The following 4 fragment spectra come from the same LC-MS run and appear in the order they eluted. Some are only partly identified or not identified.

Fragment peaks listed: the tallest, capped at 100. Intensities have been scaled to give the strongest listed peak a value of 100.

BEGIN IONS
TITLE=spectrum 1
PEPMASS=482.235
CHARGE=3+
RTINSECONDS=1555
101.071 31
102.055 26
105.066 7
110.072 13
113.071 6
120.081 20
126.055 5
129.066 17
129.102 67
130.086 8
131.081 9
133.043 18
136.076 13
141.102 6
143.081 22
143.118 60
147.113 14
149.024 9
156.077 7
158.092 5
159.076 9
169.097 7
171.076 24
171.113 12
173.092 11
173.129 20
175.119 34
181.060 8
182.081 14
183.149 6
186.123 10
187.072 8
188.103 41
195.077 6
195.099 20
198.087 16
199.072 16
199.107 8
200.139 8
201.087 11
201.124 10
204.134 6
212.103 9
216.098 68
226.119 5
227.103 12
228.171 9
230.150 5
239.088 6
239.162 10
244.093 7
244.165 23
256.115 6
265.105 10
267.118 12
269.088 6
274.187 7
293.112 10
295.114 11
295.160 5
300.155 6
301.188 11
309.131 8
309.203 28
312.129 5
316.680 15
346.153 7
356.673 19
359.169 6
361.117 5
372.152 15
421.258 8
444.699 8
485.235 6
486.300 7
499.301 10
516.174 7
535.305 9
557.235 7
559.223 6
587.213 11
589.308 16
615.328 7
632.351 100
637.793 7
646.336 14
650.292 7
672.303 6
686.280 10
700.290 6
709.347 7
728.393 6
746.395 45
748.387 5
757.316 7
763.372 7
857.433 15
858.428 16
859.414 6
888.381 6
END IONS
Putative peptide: (cam)-LPEC(cam)EAVC(cam)GKPK - 40%
Explained peaks: 129.102 y1-H2O+ | 143.118 a1+ | 102.055 immonium E | 244.165 y2+ | 133.043 immonium C(cam) | 589.308 y5+ | 147.113 y1+ | 171.113 b1+ | 686.280 b5+ | 130.086 y1-NH3+ | 637.793 y11++ | 557.235 b4+ | 757.316 b6+ | 295.160 y5++

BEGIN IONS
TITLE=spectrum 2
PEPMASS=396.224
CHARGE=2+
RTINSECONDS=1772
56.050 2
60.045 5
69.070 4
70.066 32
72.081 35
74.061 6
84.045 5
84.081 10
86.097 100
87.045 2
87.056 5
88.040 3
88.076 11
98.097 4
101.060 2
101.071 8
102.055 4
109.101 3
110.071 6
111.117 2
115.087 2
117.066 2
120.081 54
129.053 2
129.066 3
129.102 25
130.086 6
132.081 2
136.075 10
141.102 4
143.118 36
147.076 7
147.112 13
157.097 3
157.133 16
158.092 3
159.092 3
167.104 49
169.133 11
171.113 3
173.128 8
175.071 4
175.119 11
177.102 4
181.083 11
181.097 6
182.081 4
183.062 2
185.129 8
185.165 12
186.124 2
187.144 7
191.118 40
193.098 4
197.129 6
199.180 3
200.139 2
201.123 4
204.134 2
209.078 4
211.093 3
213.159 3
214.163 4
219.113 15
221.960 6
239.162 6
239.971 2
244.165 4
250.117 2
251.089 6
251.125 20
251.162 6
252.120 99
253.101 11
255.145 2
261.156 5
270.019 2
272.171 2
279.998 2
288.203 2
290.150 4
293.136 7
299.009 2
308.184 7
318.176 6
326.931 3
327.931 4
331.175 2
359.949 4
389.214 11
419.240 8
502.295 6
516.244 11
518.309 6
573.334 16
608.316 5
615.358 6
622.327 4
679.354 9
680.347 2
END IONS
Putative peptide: AFALAGNK - 85%
Formula: C36H58N10O10
Explained peaks: 86.097 immonium L/I | 120.081 immonium F | 191.118 a2+ | 129.102 y1-H2O+ | 573.334 y6+ | 219.113 b2+ | 147.112 y1+ | 389.214 y4+ | 84.081 immonium K-NH3 | 502.295 y5+ | 130.086 y1-NH3+ | 318.176 y3+ | 87.056 immonium N | 261.156 y2+ | 290.150 b3+

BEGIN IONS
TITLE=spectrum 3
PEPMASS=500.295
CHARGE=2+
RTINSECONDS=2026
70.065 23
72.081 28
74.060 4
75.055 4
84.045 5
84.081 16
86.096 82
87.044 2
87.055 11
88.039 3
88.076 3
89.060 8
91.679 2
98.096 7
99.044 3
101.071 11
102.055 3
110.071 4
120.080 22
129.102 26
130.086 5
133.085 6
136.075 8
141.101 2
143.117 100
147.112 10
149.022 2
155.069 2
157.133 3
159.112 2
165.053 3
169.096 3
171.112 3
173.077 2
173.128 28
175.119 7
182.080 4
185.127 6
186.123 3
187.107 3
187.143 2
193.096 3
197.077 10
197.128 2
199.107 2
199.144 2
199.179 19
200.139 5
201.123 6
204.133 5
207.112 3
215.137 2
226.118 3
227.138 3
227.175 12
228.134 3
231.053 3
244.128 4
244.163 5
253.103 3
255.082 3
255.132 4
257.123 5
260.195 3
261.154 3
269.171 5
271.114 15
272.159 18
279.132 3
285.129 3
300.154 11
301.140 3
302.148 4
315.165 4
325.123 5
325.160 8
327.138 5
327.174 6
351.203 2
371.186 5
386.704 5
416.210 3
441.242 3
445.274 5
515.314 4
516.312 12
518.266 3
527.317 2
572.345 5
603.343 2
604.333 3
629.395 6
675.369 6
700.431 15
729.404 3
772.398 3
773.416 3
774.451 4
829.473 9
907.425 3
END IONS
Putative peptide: (cam)-LEAIAGQLK - 75%
Explained peaks: 143.117 a1+ | 86.096 immonium L/I | 129.102 y1-H2O+ | 272.159 a2+ | 84.081 immonium K-NH3 | 700.431 y7+ | 516.312 y5+ | 101.071 immonium Q | 300.154 b2+ | 147.112 y1+ | 829.473 y8+ | 629.395 y6+ | 130.086 y1-NH3+ | 84.045 immonium E-H2O | 445.274 y4+ | 257.123 internal AGQ | 371.186 b3+ | 102.055 immonium E | 171.112 b1+ | 260.195 y2+

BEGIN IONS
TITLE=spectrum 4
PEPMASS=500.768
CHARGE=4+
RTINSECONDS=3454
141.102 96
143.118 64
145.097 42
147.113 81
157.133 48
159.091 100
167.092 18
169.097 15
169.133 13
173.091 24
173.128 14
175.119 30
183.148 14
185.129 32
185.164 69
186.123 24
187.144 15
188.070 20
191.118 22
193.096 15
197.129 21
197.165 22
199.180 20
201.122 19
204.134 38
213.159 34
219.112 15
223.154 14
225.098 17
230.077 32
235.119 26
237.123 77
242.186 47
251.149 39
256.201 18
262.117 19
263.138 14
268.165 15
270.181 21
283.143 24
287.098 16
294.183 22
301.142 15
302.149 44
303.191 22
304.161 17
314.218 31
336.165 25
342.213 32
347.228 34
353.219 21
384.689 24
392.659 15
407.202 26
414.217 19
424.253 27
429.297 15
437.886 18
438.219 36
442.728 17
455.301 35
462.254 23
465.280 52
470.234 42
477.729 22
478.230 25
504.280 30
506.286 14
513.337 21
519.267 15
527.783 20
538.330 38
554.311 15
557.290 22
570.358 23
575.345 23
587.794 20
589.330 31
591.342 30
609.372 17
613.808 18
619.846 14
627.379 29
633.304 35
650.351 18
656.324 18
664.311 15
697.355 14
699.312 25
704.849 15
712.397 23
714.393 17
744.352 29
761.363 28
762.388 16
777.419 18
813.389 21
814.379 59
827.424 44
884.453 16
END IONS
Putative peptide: (cam)-KVITAFNDDLNHLDSLK - 35%
Explained peaks: 147.113 y1+ | 242.186 y2-H2O+ | 827.424 b14++ | 633.304 y11-H2O++ | 347.228 y3+ | 186.123 b1+ | 462.254 y4+ | 575.345 y5+ | 570.358 b5+ | 712.397 y6+ | 527.783 y9++ | 704.849 b12-NH3++ | 268.165 b2-NH3+ | 519.267 y9-NH3++

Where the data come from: Sample conditions: genotype: wild type; material: lung. Digest: trypsin. Peptide fragmentation: HCD.